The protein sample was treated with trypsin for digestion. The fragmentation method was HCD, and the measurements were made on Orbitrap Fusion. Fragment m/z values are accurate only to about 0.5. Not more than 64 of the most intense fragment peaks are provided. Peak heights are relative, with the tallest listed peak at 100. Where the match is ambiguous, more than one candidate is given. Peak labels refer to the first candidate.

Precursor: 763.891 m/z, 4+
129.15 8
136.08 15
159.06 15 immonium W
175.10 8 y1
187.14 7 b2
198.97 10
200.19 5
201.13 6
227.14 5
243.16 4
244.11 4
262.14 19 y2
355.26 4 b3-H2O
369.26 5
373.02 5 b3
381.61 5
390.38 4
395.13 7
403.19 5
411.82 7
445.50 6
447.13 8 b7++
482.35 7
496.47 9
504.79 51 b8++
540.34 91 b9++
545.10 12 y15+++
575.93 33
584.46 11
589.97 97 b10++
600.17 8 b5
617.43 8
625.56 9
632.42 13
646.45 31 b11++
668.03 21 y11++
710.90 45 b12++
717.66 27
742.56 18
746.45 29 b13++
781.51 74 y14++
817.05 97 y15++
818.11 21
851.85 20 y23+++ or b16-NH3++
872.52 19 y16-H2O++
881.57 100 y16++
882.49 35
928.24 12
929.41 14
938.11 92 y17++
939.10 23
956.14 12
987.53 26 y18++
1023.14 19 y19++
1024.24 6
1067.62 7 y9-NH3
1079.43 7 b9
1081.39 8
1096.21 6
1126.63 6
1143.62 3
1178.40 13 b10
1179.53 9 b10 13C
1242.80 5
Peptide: ADWQVRHDAVLEAGGLHIIGTERHESR, probability 0.99
Modified residues: none
Monoisotopic mass: 3051.5387 Da
Share of listed intensity explained: 71%
Bonds covered: 13 of 26
Order not shown by the fragments: A1-D2, Q4-V5, R6-H7, G14-L16, H17-E25